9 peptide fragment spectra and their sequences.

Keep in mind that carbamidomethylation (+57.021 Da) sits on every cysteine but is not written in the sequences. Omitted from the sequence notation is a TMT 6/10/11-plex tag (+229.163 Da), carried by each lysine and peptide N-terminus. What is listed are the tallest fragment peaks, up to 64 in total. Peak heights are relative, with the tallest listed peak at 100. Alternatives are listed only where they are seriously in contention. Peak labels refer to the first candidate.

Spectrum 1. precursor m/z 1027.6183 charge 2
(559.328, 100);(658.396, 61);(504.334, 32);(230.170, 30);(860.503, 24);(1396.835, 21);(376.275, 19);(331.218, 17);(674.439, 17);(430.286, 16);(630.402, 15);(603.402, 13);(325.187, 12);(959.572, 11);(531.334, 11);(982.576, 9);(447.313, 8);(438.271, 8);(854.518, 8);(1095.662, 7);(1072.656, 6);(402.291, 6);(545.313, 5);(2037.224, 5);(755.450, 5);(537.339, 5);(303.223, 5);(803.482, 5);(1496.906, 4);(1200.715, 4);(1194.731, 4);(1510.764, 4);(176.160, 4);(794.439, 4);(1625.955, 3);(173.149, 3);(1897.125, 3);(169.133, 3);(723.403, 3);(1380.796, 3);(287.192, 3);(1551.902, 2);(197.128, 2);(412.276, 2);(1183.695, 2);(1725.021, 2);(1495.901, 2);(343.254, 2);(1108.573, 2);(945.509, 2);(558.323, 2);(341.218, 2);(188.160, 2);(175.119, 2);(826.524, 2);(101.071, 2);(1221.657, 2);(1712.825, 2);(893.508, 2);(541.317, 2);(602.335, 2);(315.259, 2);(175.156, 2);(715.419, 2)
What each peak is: 376.275 -> y1 +K, 447.313 -> y2 +A, 504.334 -> y3 +G, 603.402 -> y4 +V, 674.439 -> y5 +A, 803.482 -> y6 +E, 860.503 -> y7 +G, 959.572 -> y8 +V, 1072.656 -> y9 +L, 1200.715 -> y10 +Q, 1396.835 -> y12 +PV, 1495.901 -> y13 +V, 331.218 -> b1 +T, 430.286 -> b2 +V, 559.328 -> b3 +E, 658.396 -> b4 +V, 755.450 -> b5 +P, 854.518 -> b6 +V, 982.576 -> b7 +Q, 1095.662 -> b8 +L, 1194.731 -> b9 +V, 1380.796 -> b11 +GE, 1183.695 -> y10-NH3, 412.276 -> b2-H2O, 541.317 -> b3-H2O, 303.223 -> a1, 402.291 -> a2, 531.334 -> a3, 630.402 -> a4, 826.524 -> a6, 169.133 -> int VP-CO, 197.128 -> int VP, 325.187 -> int PVQ, 341.218 -> int VQL, 438.271 -> int PVQL, 537.339 -> int PVQLV, 101.071 -> imm(Q), 230.170 -> tag ion
First choice: TVEVPVQLVGEAVGAK
ID confidence: 0.99
Chemical formula: C87[13C]8H162N20[15N]2O27
Theoretical neutral mass: 2053.2189 Da
Precursor mass error: +1.5 ppm
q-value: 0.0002
Source protein: Large ribosomal subunit protein bL25 (rplY, Q99WA2)

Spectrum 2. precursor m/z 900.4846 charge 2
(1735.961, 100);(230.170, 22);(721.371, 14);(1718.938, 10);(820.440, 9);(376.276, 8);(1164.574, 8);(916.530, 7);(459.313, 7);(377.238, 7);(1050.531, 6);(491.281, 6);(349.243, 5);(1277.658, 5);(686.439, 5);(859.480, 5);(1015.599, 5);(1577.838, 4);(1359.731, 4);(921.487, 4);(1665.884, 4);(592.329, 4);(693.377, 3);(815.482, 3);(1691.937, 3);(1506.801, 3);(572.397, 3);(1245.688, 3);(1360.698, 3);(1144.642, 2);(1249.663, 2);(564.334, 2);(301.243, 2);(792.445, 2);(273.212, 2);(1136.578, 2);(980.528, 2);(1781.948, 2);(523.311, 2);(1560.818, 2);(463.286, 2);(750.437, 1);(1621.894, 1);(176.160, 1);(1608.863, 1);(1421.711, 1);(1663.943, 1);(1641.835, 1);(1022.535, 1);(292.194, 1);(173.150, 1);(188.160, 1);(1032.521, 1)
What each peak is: 376.276 -> y1 +K, 523.311 -> y2 +M(+15.99), 750.437 -> y4 +NL, 980.528 -> y6 +TE, 377.238 -> b1 +F, 491.281 -> b2 +N, 592.329 -> b3 +T, 721.371 -> b4 +E, 820.440 -> b5 +V, 921.487 -> b6 +T, 1050.531 -> b7 +E, 1164.574 -> b8 +N, 1277.658 -> b9 +L, 459.313 -> y2-CH4SO, 572.397 -> y3-CH4SO, 686.439 -> y4-CH4SO, 815.482 -> y5-CH4SO, 916.530 -> y6-CH4SO, 1015.599 -> y7-CH4SO, 1144.642 -> y8-CH4SO, 1245.688 -> y9-CH4SO, 1359.731 -> y10-CH4SO, 1032.521 -> b7-H2O, 1360.698 -> b10-CH4SO, 349.243 -> a1, 463.286 -> a2, 564.334 -> a3, 693.377 -> a4, 792.445 -> a5, 1022.535 -> a7, 1136.578 -> a8, 1249.663 -> a9, 230.170 -> tag ion
First choice: FNTEVTENLM(+15.99)K
ID confidence: 0.99
Chemical formula: C73[13C]8H132N16[15N]2O25S
Theoretical neutral mass: 1798.9541 Da
Precursor mass error: +0.3 ppm
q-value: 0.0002
Source protein: Large ribosomal subunit protein uL5 (rplE, Q99S33)

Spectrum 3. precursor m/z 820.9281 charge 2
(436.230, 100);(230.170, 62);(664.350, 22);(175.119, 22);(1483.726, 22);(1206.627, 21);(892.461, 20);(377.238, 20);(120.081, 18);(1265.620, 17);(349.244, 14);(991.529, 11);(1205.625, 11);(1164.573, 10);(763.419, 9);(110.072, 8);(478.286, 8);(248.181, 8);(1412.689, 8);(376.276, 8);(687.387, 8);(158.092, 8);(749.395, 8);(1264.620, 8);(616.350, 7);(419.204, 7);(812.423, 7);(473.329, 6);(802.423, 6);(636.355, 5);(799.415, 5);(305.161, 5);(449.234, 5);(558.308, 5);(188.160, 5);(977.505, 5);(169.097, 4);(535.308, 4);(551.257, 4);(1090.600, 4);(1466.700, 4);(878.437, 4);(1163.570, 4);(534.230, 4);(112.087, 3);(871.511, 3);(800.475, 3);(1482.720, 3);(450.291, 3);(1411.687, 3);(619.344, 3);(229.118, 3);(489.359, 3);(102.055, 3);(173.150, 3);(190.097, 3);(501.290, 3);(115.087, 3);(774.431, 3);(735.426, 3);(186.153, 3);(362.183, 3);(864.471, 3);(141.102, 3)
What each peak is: 175.119 -> y1 +R, 436.230 -> y4 +GGF, 551.257 -> y5 +D, 749.395 -> y7 +VV, 878.437 -> y8 +E, 977.505 -> y9 +V, 1163.570 -> y11 +GE, 1264.620 -> y12 +T, 377.238 -> b1 +F, 478.286 -> b2 +T, 535.308 -> b3 +G, 664.350 -> b4 +E, 763.419 -> b5 +V, 892.461 -> b6 +E, 991.529 -> b7 +V, 1090.600 -> b8 +V, 1205.625 -> b9 +D, 158.092 -> y1-NH3, 305.161 -> y2-NH3, 362.183 -> y3-NH3, 419.204 -> y4-NH3, 534.230 -> y5-NH3, 349.244 -> a1, 450.291 -> a2, 636.355 -> a4, 735.426 -> a5, 864.471 -> a6, 229.118 -> int EV, 102.055 -> imm(E), 112.087 -> imm(R-NH3), 120.081 -> imm(F), 230.170 -> tag ion
First choice: FTGEVEVVDGGFR
ID confidence: 0.99
Chemical formula: C71[13C]4H114N17[15N]O23
Theoretical neutral mass: 1639.8409 Da
Precursor mass error: +0.5 ppm
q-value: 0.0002

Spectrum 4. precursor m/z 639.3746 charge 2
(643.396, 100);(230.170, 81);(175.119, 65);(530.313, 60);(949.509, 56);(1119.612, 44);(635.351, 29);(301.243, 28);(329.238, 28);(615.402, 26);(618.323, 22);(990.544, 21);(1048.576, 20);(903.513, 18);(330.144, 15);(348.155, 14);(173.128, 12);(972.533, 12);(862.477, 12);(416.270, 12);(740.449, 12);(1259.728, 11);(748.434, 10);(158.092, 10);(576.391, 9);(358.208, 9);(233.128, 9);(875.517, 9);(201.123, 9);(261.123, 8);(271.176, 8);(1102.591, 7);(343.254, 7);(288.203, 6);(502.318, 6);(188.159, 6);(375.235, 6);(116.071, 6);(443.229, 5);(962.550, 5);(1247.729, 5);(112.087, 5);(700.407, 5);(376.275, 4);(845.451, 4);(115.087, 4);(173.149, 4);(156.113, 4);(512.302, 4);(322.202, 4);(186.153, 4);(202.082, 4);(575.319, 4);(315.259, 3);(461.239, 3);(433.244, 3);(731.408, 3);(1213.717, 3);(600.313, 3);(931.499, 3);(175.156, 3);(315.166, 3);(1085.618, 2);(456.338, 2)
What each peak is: 175.119 -> y1 +R, 288.203 -> y2 +I, 375.235 -> y3 +S, 635.351 -> y5 +PY, 748.434 -> y6 +L, 862.477 -> y7 +N, 949.509 -> y8 +S, 329.238 -> b1 +V, 416.270 -> b2 +S, 530.313 -> b3 +N, 643.396 -> b4 +L, 740.449 -> b5 +P, 903.513 -> b6 +Y, 990.544 -> b7 +S, 158.092 -> y1-NH3, 271.176 -> y2-NH3, 358.208 -> y3-NH3, 618.323 -> y5-NH3, 731.408 -> y6-NH3, 845.451 -> y7-NH3, 931.499 -> y8-H2O, 512.302 -> b3-H2O, 972.533 -> b7-H2O, 1085.618 -> b8-H2O, 301.243 -> a1, 502.318 -> a3, 615.402 -> a4, 875.517 -> a6, 962.550 -> a7, 173.128 -> int SI-CO, 201.123 -> int SI, 202.082 -> int SN, 233.128 -> int PY-CO, 261.123 -> int PY, 315.166 -> int SNL, 330.144 -> int PYS-H2O, 348.155 -> int PYS, 461.239 -> int LPYS, 112.087 -> imm(R-NH3), 230.170 -> tag ion
First choice: VSNLPYSIR
ID confidence: 0.99
Chemical formula: C55[13C]4H97N14[15N]O16
Theoretical neutral mass: 1276.7342 Da
Precursor mass error: +0.3 ppm
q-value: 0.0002
Source protein: Aconitate hydratase A (acnA, P63433)

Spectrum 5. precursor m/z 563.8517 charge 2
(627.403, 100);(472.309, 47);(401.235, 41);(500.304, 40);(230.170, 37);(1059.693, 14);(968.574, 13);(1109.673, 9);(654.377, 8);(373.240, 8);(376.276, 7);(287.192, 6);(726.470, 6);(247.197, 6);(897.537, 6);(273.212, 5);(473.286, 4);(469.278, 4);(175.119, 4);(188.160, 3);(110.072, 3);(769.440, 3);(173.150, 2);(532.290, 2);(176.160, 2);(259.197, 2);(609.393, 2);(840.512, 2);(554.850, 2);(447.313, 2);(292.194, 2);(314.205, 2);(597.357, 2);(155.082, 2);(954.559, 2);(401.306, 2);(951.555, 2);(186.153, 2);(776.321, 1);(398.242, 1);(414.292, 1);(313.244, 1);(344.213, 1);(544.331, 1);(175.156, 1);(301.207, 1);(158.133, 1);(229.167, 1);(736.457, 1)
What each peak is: 376.276 -> y1 +K, 627.403 -> y4 +PGP, 314.205 -> y4^2, 726.470 -> y5 +V, 840.512 -> y6 +N, 287.192 -> b1 +G, 401.235 -> b2 +N, 500.304 -> b3 +V, 597.357 -> b4 +P, 654.377 -> b5 +G, 609.393 -> y4-H2O, 259.197 -> a1, 373.240 -> a2, 472.309 -> a3, 554.850 -> precursor-H2O^2, 155.082 -> int PG, 230.170 -> tag ion
First choice: GNVPGPK
ID confidence: 0.99
Chemical formula: C45[13C]8H89N11[15N]2O13
Theoretical neutral mass: 1125.6912 Da
Precursor mass error: -2.1 ppm
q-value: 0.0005
Source protein: Large ribosomal subunit protein uL3 (rplC, P60448)

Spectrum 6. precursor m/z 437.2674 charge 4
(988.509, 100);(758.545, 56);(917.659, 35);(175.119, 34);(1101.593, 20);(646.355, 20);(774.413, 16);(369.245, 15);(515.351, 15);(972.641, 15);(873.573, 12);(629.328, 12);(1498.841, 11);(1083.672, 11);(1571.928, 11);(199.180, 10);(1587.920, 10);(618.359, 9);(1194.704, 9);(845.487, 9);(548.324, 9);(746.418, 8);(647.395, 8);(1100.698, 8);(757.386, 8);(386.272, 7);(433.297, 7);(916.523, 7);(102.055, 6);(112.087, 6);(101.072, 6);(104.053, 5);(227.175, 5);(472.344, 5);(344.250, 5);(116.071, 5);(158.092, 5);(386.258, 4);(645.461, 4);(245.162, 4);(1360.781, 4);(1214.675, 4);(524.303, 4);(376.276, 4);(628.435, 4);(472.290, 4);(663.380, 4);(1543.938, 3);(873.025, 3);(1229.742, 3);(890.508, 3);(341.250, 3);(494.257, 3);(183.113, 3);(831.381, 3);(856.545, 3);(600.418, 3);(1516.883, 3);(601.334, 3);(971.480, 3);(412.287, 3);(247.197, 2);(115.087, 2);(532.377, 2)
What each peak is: 175.119 -> y1 +R, 532.377 -> y2 +K, 645.461 -> y3 +I, 758.545 -> y4 +L, 873.573 -> y5 +D, 972.641 -> y6 +V, 1100.698 -> y7 +Q, 1229.742 -> y8 +E, 1360.781 -> y9 +M, 386.272 -> b1 +R, 646.355 -> b3 +ME, 774.413 -> b4 +Q, 988.509 -> b6 +VD, 1101.593 -> b7 +L, 1214.675 -> b8 +I, 1571.928 -> b9 +K, 158.092 -> y1-NH3, 515.351 -> y2-NH3, 628.435 -> y3-NH3, 856.545 -> y5-NH3, 1083.672 -> y7-NH3, 629.328 -> b3-NH3, 757.386 -> b4-NH3, 971.480 -> b6-NH3, 618.359 -> a3, 746.418 -> a4, 1543.938 -> a9, 199.180 -> int LI-CO, 227.175 -> int LI, 101.072 -> imm(Q), 102.055 -> imm(E), 104.053 -> imm(M), 112.087 -> imm(R-NH3)
First choice: RMEQVDLIKR
ID confidence: 0.99
Chemical formula: C70[13C]8H138N20[15N]2O20S
Theoretical neutral mass: 1745.0388 Da
Precursor mass error: +1.0 ppm
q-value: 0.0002
Source protein: HTH-type transcriptional regulator MgrA (mgrA, P0C1S0)

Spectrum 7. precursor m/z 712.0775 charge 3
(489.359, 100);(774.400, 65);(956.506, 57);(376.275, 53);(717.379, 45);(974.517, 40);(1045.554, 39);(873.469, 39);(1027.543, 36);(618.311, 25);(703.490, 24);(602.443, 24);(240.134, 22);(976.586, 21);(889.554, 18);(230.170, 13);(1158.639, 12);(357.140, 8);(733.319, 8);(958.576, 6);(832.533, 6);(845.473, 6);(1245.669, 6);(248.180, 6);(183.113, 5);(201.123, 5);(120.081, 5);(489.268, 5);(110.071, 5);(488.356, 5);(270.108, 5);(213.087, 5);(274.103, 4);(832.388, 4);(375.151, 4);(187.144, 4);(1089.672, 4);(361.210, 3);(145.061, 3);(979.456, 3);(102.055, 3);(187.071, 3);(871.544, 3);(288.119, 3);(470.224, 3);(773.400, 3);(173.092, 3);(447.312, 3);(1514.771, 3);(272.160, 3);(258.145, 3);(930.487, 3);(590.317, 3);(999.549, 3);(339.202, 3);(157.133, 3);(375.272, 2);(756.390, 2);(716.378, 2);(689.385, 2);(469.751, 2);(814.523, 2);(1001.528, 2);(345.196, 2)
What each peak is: 376.275 -> y1 +K, 489.359 -> y2 +I, 602.443 -> y3 +I, 703.490 -> y4 +T, 832.533 -> y5 +E, 889.554 -> y6 +G, 976.586 -> y7 +S, 1089.672 -> y8 +I, 361.210 -> b1 +M, 489.268 -> b2 +Q, 618.311 -> b3 +E, 717.379 -> b4 +V, 774.400 -> b5 +G, 873.469 -> b6 +V, 974.517 -> b7 +T, 1045.554 -> b8 +A, 1158.639 -> b9 +I, 1245.669 -> b10 +S, 814.523 -> y5-H2O, 871.544 -> y6-H2O, 958.576 -> y7-H2O, 756.390 -> b5-H2O, 956.506 -> b7-H2O, 1027.543 -> b8-H2O, 1514.771 -> b13-H2O, 590.317 -> a3, 689.385 -> a4, 845.473 -> a6, 145.061 -> int SG, 173.092 -> int TA, 183.113 -> int VT-H2O, 187.071 -> int GE, 201.123 -> int VT, 240.134 -> int GVT-H2O, 258.145 -> int GVT, 270.108 -> int GET-H2O, 272.160 -> int VTA, 274.103 -> int SGE, 288.119 -> int GET, 375.151 -> int SGET, 102.055 -> imm(E), 230.170 -> tag ion
First choice: MQEVGVTAISGETIIK
ID confidence: 0.99
Chemical formula: C88[13C]8H166N20[15N]2O29S
Theoretical neutral mass: 2133.2121 Da
Precursor mass error: -0.7 ppm
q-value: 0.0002
Source protein: Alanine dehydrogenase 1 (ald1, P63478)

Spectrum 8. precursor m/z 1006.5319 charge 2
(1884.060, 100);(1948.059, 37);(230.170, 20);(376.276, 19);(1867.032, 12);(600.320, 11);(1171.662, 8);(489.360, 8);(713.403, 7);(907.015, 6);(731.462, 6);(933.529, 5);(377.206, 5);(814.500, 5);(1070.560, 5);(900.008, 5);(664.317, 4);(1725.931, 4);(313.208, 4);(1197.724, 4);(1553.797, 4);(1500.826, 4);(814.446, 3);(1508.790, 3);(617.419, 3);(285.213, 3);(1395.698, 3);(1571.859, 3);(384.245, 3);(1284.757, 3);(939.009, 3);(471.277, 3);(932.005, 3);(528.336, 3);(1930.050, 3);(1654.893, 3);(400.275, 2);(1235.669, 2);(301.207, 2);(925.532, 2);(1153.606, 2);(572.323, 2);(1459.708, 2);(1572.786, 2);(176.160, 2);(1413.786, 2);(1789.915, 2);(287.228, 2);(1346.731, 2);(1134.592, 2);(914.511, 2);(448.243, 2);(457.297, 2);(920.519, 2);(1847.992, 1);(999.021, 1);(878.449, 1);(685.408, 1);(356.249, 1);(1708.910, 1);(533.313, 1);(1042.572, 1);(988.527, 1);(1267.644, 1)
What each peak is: 376.276 -> y1 +K, 489.360 -> y2 +I, 617.419 -> y3 +Q, 731.462 -> y4 +N, 1235.669 -> y8, 377.206 -> b1 +M(+15.99), 448.243 -> b2 +A, 664.317 -> b4 +SE, 878.449 -> b6 +IT, 814.500 -> y5-CH4SO, 1171.662 -> y8-CH4SO, 1413.786 -> y10-CH4SO, 1500.826 -> y11-CH4SO, 1571.859 -> y12-CH4SO, 384.245 -> b2-CH4SO, 471.277 -> b3-CH4SO, 600.320 -> b4-CH4SO, 713.403 -> b5-CH4SO, 814.446 -> b6-CH4SO, 1459.708 -> b11-CH4SO, 1572.786 -> b12-CH4SO, 230.170 -> tag ion
First choice: M(+15.99)ASEITQQM(+15.99)NQIK
ID confidence: 0.90
Chemical formula: C78[13C]8H148N20[15N]2O28S2
Theoretical neutral mass: 2011.0484 Da
Precursor mass error: +0.4 ppm
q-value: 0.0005
Source protein: Histidine protein kinase SaeS (saeS, Q99VR8)

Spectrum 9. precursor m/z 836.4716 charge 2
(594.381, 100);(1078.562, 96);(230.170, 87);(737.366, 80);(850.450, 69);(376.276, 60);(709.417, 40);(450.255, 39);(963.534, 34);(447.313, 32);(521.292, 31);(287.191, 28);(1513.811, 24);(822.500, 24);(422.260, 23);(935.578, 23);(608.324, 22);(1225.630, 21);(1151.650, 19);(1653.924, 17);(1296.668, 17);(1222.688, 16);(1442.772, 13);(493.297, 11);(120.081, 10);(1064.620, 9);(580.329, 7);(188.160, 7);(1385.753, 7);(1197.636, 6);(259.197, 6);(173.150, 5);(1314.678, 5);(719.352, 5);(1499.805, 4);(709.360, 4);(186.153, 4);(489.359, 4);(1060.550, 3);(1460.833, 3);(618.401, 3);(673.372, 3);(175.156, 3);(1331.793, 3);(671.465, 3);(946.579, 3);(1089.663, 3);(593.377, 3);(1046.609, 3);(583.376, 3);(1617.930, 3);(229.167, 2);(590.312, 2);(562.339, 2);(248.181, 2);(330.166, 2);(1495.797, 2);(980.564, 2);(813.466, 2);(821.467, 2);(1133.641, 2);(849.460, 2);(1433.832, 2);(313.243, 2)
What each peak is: 376.276 -> y1 +K, 447.313 -> y2 +A, 594.381 -> y3 +F, 822.500 -> y5 +ID, 935.578 -> y6 +L, 1064.620 -> y7 +E, 1151.650 -> y8 +S, 1222.688 -> y9 +A, 1385.753 -> y10 +Y, 287.191 -> b1 +G, 450.255 -> b2 +Y, 521.292 -> b3 +A, 608.324 -> b4 +S, 737.366 -> b5 +E, 850.450 -> b6 +L, 963.534 -> b7 +I, 1078.562 -> b8 +D, 1225.630 -> b9 +F, 1296.668 -> b10 +A, 1046.609 -> y7-H2O, 1133.641 -> y8-H2O, 590.312 -> b4-H2O, 719.352 -> b5-H2O, 1060.550 -> b8-H2O, 259.197 -> a1, 422.260 -> a2, 493.297 -> a3, 580.329 -> a4, 1197.636 -> a9, 330.166 -> int SEL, 120.081 -> imm(F), 230.170 -> tag ion
First choice: GYASELIDFAK
ID confidence: 0.99
Chemical formula: C72[13C]8H124N14[15N]2O22
Theoretical neutral mass: 1670.9285 Da
Precursor mass error: +0.1 ppm
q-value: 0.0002
Source protein: Uncharacterized N-acetyltransferase SAV1176 (SAV1176, Q931T2)

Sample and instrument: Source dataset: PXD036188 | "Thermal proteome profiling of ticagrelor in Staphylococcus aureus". Sample: Staphylococcus aureus. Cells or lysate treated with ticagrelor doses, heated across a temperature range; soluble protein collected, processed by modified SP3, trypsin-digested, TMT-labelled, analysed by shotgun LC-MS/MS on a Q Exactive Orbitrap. Digestion protease: trypsin. Instrument used: Q Exactive.